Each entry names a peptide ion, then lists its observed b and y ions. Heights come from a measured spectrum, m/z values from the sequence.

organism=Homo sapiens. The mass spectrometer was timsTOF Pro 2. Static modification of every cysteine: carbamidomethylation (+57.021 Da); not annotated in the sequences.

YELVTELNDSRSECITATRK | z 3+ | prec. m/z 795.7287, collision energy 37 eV
293.113 292 <b2>; 406.197 556 <b3>; 475.299 464 <y4>; 505.266 689 <b4>;
654.838 609 <y11²⁺>; 769.373 894 <y13²⁺>; 825.915 808 <y14²⁺>; 848.440 808 <b7>;
849.461 609 <y7>; 890.436 762 <y15²⁺>; 940.960 1000 <y16²⁺>; 990.494 808 <y17²⁺>;
1047.036 609 <y18²⁺>; 1065.536 298 <y9>; 1111.558 874 <y19²⁺>; 1537.739 391 <y13>

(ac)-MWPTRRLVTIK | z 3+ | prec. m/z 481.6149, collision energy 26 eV
435.724 536 <b6²⁺>; 492.266 652 <b7²⁺>; 493.827 475 <y8²⁺>; 541.800 762 <b8²⁺>;
542.353 823 <y9²⁺>; 573.397 370 <y5>; 592.324 1000 <b9²⁺>; 635.393 773 <y10²⁺>;
648.866 536 <b10²⁺>; 714.339 282 <b5>; 983.524 420 <b7>

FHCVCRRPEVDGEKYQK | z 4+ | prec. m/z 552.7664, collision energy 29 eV
376.701 451 <y6²⁺>; 438.235 266 <y3>; 445.165 313 <b3>; 548.269 918 <y9²⁺>;
566.330 309 <y4>; 596.796 416 <y10²⁺>; 671.319 592 <b10²⁺>; 674.846 485 <y11²⁺>;
728.832 1000 <b11²⁺>; 752.394 523 <y6>; 757.343 451 <b12²⁺>; 821.864 515 <b13²⁺>;
867.421 318 <y7>

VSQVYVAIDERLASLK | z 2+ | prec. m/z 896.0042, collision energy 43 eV
315.166 739 <b3>; 347.229 748 <y3>; 414.235 838 <b4>; 531.350 99 <y5>;
577.298 333 <b5>; 687.451 748 <y6>; 747.404 648 <b7>; 816.494 648 <y7>;
860.488 1000 <b8>; 931.521 820 <y8>; 975.515 406 <b9>; 1044.605 648 <y9>;
1115.642 712 <y10>; 1214.710 189 <y11>; 1377.774 811 <y12>; 1476.842 198 <y13>

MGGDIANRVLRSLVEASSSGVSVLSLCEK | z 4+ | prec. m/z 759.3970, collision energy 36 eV
276.155 92 <y2>; 361.118 110 <b4>; 375.197 167 <y6²⁺>; 424.731 141 <y7²⁺>;
436.186 182 <y3>; 468.247 101 <y8²⁺>; 474.202 91 <b5>; 514.271 116 <b10²⁺>;
517.781 130 <y9²⁺>; 546.292 162 <y10²⁺>; 549.270 291 <y4>; 592.322 92 <b11²⁺>;
633.324 105 <y12²⁺>; 635.838 81 <b12²⁺>; 636.302 1000 <y5>; 692.380 134 <b13²⁺>;
712.359 148 <y14²⁺>; 741.914 138 <b14²⁺>; 749.386 663 <y6>; 806.435 156 <b15²⁺>;
841.954 125 <b16²⁺>; 848.455 308 <y7>; 885.470 232 <b17²⁺>; 928.986 87 <b18²⁺>;
935.487 708 <y8>; 972.502 214 <b19²⁺>; 1001.013 762 <b20²⁺>; 1027.535 119 <b10>;
1034.555 134 <y9>; 1050.547 247 <b21²⁺>; 1061.065 104 <y20²⁺>; 1091.577 87 <y10>;
1094.063 276 <b22²⁺>; 1143.597 117 <b23²⁺>; 1178.609 87 <y11>; 1243.655 94 <b25²⁺>;
1265.641 44 <y12>; 1352.673 30 <y13>

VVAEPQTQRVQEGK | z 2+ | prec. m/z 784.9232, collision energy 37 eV
333.177 795 <y3>; 399.224 885 <b4>; 496.277 738 <b5>; 716.405 533 <y6>;
725.383 558 <b7>; 853.441 976 <b8>; 945.511 746 <y8>; 1009.543 1000 <b9>;
1170.623 812 <y10>; 1236.670 705 <b11>; 1365.712 582 <b12>

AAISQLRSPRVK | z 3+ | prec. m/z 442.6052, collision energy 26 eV
371.738 318 <y6²⁺>; 414.240 170 <b8²⁺>; 428.280 297 <y7²⁺>; 462.767 82 <b9²⁺>;
492.309 227 <y8²⁺>; 499.335 152 <y4>; 535.825 886 <y9²⁺>; 540.817 70 <b10²⁺>;
586.367 93 <y5>; 592.367 1000 <y10²⁺>; 627.886 140 <y11²⁺>

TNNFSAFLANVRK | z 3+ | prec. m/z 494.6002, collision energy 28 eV
303.214 215 <y2>; 330.141 129 <b3>; 350.727 316 <y6²⁺>; 402.282 254 <y3>;
424.261 1000 <y7²⁺>; 459.780 365 <y8²⁺>; 477.209 169 <b4>; 503.296 543 <y9²⁺>;
516.325 353 <y4>; 564.241 254 <b5>; 576.830 529 <y10²⁺>; 587.362 310 <y5>;
633.851 164 <y11²⁺>; 635.278 268 <b6>; 690.873 390 <y12²⁺>; 700.446 582 <y6>;
847.515 390 <y7>; 918.552 171 <y8>; 1005.584 448 <y9>; 1152.652 76 <y10>

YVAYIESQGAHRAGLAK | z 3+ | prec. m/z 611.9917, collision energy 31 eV
263.139 642 <b2>; 334.176 170 <b3>; 459.293 540 <y5>; 548.305 591 <y11²⁺>;
610.324 301 <b5>; 612.826 744 <y12²⁺>; 615.394 466 <y6>; 669.368 665 <y13²⁺>;
688.341 727 <b12²⁺>; 750.900 438 <y14²⁺>; 786.418 1000 <y15²⁺>; 1095.602 557 <y11>;
1224.644 267 <y12>; 1337.728 312 <y13>